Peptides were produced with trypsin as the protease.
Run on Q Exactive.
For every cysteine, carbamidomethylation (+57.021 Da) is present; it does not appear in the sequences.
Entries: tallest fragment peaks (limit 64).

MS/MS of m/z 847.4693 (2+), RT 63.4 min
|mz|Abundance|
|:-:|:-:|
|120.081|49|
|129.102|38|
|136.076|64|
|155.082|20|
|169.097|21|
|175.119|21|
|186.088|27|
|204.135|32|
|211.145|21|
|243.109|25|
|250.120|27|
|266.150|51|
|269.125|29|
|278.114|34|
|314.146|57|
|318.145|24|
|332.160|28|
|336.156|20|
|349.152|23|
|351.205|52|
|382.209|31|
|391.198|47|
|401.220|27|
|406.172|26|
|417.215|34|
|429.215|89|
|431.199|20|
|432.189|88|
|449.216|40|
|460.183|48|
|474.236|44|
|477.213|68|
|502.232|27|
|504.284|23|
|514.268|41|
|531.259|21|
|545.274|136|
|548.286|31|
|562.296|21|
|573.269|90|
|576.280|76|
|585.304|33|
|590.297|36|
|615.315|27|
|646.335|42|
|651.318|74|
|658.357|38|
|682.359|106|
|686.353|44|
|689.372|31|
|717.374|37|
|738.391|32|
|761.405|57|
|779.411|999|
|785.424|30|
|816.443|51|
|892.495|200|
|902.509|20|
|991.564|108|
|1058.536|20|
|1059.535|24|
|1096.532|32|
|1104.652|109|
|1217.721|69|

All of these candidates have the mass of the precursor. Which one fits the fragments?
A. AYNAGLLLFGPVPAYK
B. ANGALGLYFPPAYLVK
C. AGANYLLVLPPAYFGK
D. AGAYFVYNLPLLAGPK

C fits best. The b and y ion matches total 6 for A, 3 for B, 13 for C and 1 for D.

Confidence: near certain
Peak labels: 120.081 is imm(F), 129.102 is y1-H2O, 136.076 is imm(Y), 169.097 is int PA, 186.088 is int AN, 204.135 is y2, 211.145 is int LP, 243.109 is int GAN, 250.120 is int NY-CO, 266.150 is int PPA, 278.114 is int NY, 314.146 is b4, 332.160 is int PAY, 349.152 is int ANY, 351.205 is y3, 391.198 is int NYL, 406.172 is int GANY, 429.215 is int PPAY, 449.216 is a5, 460.183 is b5-NH3, 477.213 is b5, 504.284 is int NYLL, 514.268 is y4, 573.269 is b6-NH3, 576.280 is int PPAYF, 585.304 is y5, 590.297 is b6, 682.359 is y6, 686.353 is b7-NH3, 779.411 is y7, 785.424 is b8-NH3, 892.495 is y8, 991.564 is y9, 1104.652 is y10, 1217.721 is y11